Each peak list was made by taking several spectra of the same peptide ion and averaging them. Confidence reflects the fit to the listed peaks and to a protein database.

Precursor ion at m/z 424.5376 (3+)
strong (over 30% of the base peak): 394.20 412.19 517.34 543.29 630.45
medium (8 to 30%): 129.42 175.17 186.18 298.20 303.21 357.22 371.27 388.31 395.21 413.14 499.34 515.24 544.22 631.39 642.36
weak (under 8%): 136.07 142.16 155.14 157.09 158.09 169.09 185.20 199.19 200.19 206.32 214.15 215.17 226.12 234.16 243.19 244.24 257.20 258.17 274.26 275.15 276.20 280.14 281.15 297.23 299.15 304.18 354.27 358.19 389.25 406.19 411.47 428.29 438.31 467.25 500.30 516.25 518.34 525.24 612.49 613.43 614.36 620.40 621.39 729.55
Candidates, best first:
- HC(cam)NMVLENVR (0.99)
Explained intensity: 69%
Cleavages seen: 8 of 9
Stretches of unproven order: H1-C2
Ion assignments:
- y5, 630.45
- b3, 412.19
- b3-H2O, 394.20
- y4, 517.34
- b4, 543.29
- b2, 298.20
- y3, 388.31
- y1, 175.17
- a4, 515.24
- y5 13C, 631.39
- b5, 642.36
- y3-NH3, 371.27
- y4-H2O, 499.34
- b4 13C, 544.22
- b3 13C, 413.14
- y4 13C, 518.34
- y2-NH3, 257.20
- y6, 729.55
- y2, 274.26
- y3 13C, 389.25
- b2-H2O, 280.14
- b4-H2O, 525.24

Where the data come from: The origin of the sample is Zea mays. Fragmentation used: HCD. Low-resolution MS/MS; allow 0.5 m/z on fragment masses.